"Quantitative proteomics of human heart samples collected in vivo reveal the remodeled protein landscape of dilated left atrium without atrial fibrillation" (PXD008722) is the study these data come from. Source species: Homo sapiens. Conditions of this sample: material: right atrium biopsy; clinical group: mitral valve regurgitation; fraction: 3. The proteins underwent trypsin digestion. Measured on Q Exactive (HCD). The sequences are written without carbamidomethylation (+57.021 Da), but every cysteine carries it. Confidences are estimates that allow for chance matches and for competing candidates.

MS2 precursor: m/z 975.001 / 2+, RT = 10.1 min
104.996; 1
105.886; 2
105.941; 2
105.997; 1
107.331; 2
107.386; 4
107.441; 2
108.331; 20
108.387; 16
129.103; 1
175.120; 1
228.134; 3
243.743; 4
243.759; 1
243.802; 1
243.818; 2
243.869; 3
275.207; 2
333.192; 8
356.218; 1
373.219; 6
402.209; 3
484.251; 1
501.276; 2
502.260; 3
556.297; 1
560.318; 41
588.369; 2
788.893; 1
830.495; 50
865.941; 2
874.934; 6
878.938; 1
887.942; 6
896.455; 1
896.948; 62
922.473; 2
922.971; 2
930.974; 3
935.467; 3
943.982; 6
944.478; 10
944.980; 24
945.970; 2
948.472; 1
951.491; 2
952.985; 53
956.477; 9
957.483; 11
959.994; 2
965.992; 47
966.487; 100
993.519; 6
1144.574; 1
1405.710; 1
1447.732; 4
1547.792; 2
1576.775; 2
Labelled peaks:
175.120 y1
373.219 y3
502.260 y4
993.519 y8
1547.792 y13
402.209 b4
501.276 b5
956.477 b9
1447.732 b13
1576.775 b14
788.893 b14(2+)
887.942 b16(2+)
922.473 y16-H2O(2+)
922.971 y16-NH3(2+)
484.251 b5-NH3
878.938 b16-H2O(2+)
965.992 parent-H2O(2+)
966.487 parent-NH3(2+)
Ranking:
- STGRVPTQEPTHREPTR, probability 90%
Formula: C80H133N29O28
Explained intensity: 35%
Cleavages seen: 6 of 16
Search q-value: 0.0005
Order taken from the database: S1-R4, P6-E9, P10-R13, P15-T16